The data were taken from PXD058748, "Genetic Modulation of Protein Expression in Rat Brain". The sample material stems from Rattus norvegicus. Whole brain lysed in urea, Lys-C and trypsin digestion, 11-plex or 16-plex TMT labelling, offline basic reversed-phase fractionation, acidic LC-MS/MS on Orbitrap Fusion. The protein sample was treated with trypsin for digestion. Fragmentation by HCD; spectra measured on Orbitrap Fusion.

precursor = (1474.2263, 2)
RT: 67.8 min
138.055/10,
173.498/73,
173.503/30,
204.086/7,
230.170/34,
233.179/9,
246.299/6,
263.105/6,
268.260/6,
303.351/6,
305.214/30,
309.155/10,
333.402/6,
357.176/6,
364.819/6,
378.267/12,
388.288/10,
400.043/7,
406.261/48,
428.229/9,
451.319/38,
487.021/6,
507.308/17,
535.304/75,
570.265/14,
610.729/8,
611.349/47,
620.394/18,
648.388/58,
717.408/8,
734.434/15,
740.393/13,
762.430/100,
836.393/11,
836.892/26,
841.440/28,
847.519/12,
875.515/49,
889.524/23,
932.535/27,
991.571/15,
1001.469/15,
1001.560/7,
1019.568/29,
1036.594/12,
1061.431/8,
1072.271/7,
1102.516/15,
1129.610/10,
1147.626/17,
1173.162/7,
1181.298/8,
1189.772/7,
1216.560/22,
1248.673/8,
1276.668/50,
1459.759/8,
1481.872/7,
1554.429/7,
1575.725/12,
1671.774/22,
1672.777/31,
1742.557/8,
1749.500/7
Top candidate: [TMTpro]-TELNLGSQEPPNFNTC[Carbamidomethyl]TEC[Carbamidomethyl]K[TMTpro]
Confidence in the match: very strong, 99%
Error: +1.1 ppm
Explained intensity: 69%
Backbone bonds with an ion: 16 of 19
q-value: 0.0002
Protein: Protein piccolo (Pclo, Q9JKS6)
Position in protein: 1015-1034
Residues whose order the peaks leave open: P10-F13
Peaks accounted for: 305.214 cleaved tag, 309.155 int(PPN), 357.176 int(ELN), 378.267 a1, 406.261 b1, 451.319 y1, 507.308 a2, 535.304 b2, 570.265 int(PPNFN), 611.349 y2, 620.394 a3, 648.388 b3, 734.434 a4, 740.393 y3, 762.430 b4, 836.393 y11^2, 841.440 y4, 847.519 a5, 875.515 b5, 932.535 b6, 991.571 a7, 1001.469 y5, 1001.560 b7-H2O, 1019.568 b7, 1102.516 y6, 1129.610 b8-H2O, 1147.626 b8, 1216.560 y7, 1248.673 a9, 1276.668 b9, 1671.774 y11, 1672.777 y11+i